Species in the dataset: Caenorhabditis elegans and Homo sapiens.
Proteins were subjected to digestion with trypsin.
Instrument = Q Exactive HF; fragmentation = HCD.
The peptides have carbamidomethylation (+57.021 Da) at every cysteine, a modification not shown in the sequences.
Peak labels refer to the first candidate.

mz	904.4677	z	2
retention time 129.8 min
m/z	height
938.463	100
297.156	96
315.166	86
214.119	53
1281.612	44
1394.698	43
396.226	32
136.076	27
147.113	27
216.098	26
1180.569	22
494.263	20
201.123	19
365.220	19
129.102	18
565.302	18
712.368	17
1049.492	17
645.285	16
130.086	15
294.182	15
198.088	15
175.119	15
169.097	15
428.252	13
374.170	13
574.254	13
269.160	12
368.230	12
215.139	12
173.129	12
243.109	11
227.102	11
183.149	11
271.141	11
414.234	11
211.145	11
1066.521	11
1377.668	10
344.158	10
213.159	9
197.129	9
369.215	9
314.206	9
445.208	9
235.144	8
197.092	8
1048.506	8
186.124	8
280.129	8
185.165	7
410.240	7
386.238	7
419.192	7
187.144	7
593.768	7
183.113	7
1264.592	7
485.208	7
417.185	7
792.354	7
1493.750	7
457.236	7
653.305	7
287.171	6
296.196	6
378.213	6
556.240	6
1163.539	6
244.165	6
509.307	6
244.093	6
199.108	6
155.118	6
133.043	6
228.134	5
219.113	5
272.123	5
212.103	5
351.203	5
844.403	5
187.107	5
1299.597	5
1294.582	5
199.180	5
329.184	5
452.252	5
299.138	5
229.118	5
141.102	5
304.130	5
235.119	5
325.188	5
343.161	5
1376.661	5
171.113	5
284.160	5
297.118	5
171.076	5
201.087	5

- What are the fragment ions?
  y1 +K at 147.113 | y2 +F at 294.182 | y3 +A at 365.220 | y4 +E at 494.263 | y5 +A at 565.302 | y6 +F at 712.368 | y8 +PE at 938.463 | y9 +Q at 1066.521 | y10 +N at 1180.569 | y11 +T at 1281.612 | y12 +L at 1394.698 | b2 +VN at 214.119 | b3 +T at 315.166 | b4 +V at 414.234 | y1-H2O at 129.102 | y1-NH3 at 130.086 | y9-H2O at 1048.506 | y9-NH3 at 1049.492 | y10-NH3 at 1163.539 | y11-NH3 at 1264.592 | y12-NH3 at 1377.668 | b2-NH3 at 197.092 | b3-H2O at 297.156 | b4-H2O at 396.226 | b5-H2O at 509.307 | a2 at 186.124 | a3 at 287.171 | a4 at 386.238 | int. TV-CO at 173.129 | int. TV-H2O at 183.113 | int. VL-CO at 185.165 | int. LT-CO at 187.144 | int. LT-H2O at 197.129 | int. NT-H2O at 198.088 | int. PE-CO at 199.108 | int. AE at 201.087 | int. TV at 201.123 | int. VL at 213.159 | int. LT at 215.139 | int. NT at 216.098 | int. FA at 219.113 | int. PE at 227.102 | int. NQ at 243.109 | int. AEA at 272.123 | int. TVL-H2O at 296.196 | int. TVL at 314.206 | int. LTN at 329.184 | int. TNQ at 344.158 | int. PEF at 374.170 | int. FAEA at 419.192 | int. NTVL at 428.252 | int. PEFA at 445.208 | int. PEFAE at 574.254 | int. PEFAEA at 645.285

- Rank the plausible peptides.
  VNTVLTNQPEFAEAFK
How sure: 0.99

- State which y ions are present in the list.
  y1, y2, y3, y4, y5, y6, y8, y9, y10, y11 and y12.

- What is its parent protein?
  Neprilysin-1 (nep-1, Q18673, Caenorhabditis elegans), residues 723 to 738.